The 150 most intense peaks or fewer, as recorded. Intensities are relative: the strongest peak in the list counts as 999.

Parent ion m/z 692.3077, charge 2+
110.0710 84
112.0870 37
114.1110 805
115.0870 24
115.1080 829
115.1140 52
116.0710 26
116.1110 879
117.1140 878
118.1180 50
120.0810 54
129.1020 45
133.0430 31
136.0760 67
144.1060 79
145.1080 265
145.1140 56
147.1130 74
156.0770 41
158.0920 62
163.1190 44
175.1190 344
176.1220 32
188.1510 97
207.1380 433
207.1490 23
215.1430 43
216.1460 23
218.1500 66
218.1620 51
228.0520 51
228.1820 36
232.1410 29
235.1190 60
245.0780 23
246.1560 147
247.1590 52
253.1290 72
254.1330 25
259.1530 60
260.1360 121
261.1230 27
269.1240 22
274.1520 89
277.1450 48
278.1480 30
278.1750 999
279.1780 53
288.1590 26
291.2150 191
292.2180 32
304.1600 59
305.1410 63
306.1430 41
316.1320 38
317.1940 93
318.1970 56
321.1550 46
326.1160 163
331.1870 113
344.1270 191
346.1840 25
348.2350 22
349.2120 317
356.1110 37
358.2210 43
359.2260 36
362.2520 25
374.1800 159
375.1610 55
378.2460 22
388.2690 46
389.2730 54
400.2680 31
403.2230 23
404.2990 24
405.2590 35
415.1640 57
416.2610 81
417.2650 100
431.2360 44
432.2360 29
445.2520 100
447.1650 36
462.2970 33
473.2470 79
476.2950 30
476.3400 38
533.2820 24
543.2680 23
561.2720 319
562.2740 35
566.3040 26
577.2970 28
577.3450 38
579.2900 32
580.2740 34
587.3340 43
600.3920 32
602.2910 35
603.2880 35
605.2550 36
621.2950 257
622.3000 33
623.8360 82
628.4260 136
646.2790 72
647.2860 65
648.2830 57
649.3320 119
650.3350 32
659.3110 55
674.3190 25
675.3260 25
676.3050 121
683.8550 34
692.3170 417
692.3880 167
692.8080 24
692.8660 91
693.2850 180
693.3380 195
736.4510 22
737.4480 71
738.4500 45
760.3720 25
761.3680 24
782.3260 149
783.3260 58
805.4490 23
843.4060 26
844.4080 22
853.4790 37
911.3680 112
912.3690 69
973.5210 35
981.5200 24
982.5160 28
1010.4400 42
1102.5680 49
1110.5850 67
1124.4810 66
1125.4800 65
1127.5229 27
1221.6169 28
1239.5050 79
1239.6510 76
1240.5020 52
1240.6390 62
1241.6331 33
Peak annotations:
ion	m/z
y1	175.12
y2	304.16
y6	782.33
y7	911.37
y8	1010.44
y9	1124.48
b1	260.14
b2	374.18
b3	473.25
b4	602.29
b5	659.31
y1-NH3	158.09
y3-NH3	447.17
a1	232.14
a2	346.18
a3	445.25
imm. R-NH3	112.09
imm. F	120.08
imm. C(cam)	133.04
cleaved tag	145.11
reporter ion	114.11
reporter ion	115.11
reporter ion	115.11
reporter ion	116.11
reporter ion	117.11
reporter ion 13C	118.12
y1 13C	176.12
y6 13C	783.33
y7 13C	912.37
y9 13C	1125.48
Best hit: [iTRAQ4plex]-DNVEGFNC[Carbamidomethyl]ER
Certainty: near certain, 99%
Calculated monoisotopic mass: 1382.6007 Da
Intensity explained: 38%
Bonds covered: 7 of 9
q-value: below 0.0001
Protein match: Laminin subunit gamma-1 (Lamc1, P02468)
Observed mass: 1382.601 Da
Residues whose order the peaks leave open: F6-C8

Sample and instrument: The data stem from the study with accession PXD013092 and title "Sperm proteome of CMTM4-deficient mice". The biological source of the sample is Mus musculus. Recorded for this sample: material: sperm; itraq mix: Cmtm4 knockout and wild type. Digestion protease: trypsin. Data were collected on Q Exactive.